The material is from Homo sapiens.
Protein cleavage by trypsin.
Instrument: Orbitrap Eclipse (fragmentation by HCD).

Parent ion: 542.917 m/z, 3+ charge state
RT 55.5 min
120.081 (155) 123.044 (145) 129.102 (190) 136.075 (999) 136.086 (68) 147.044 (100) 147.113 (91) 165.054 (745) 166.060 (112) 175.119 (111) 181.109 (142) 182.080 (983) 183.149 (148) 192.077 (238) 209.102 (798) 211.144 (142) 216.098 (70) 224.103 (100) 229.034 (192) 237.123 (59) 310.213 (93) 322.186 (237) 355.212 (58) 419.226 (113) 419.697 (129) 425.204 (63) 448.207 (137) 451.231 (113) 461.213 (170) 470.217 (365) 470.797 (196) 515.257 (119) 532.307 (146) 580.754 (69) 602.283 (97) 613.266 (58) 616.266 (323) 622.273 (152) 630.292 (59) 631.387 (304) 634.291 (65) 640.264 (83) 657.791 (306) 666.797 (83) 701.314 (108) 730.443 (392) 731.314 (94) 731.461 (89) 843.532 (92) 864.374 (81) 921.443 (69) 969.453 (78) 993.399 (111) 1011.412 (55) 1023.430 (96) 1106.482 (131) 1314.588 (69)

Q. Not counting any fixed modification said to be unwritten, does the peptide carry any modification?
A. Modifications to report: none.

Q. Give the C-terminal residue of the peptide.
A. Tyrosine, i.e. Y.

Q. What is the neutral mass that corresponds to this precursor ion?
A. The neutral mass is 1625.729 Da, from (m/z − 1.00728) × 3.

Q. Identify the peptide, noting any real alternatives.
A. AHLEYSHTYETLY (confidence 99%)

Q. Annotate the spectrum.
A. Y immonium = 136.075, a2 = 181.109, y1 = 182.080, b2 = 209.102, b3 = 322.186, b7(2+) = 419.697, b4 = 451.231, b8-H2O(2+) = 461.213, b8(2+) = 470.217, b10(2+) = 616.266, b11-H2O(2+) = 657.791, b11(2+) = 666.797, b6 = 701.314, b11-H2O = 1314.588

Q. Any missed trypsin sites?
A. Missed cleavages: none.

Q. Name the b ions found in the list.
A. b2, b3, b4, b6, b7, b8, b10 and b11.

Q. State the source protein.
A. F-box only protein 41 (FBXO41, Q8TF61), residues 27 to 39.

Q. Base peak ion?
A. m/z 136.075 is identified as Y immonium, representing the immonium ion of tyrosine.